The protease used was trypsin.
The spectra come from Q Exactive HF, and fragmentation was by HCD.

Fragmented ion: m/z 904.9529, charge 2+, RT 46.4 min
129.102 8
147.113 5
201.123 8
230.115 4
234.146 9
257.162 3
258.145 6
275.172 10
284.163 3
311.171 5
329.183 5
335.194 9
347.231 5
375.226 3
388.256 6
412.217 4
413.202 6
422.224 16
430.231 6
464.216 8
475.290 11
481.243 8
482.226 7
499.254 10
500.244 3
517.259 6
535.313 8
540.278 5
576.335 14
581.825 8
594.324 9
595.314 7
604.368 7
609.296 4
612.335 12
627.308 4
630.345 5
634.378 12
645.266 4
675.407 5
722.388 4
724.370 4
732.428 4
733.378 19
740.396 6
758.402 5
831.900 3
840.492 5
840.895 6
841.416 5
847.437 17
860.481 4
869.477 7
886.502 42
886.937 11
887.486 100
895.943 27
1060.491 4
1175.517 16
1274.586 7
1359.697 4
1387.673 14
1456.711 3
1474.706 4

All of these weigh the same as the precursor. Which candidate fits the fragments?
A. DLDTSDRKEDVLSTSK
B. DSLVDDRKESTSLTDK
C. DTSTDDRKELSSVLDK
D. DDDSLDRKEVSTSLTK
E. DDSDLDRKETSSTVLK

Answer: A (DLDTSDRKEDVLSTSK). b and y ions that find a matching peak: 15 for A, 4 for B, 4 for C, 3 for D and 5 for E.

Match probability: 99%
Peak labels:
y1	147.113
y2	234.146
y3	335.194
y4	422.224
y5	535.313
y6	634.378
y10(2+)	581.825
y13(2+)	733.378
y15(2+)	847.437
b9	1060.491
b10	1175.517
b11	1274.586
b12	1387.673
b13	1474.706
b15(2+)	831.900
y1-H2O	129.102
y13-H2O(2+)	724.370
a2	201.123
parent-H2O(2+)	895.943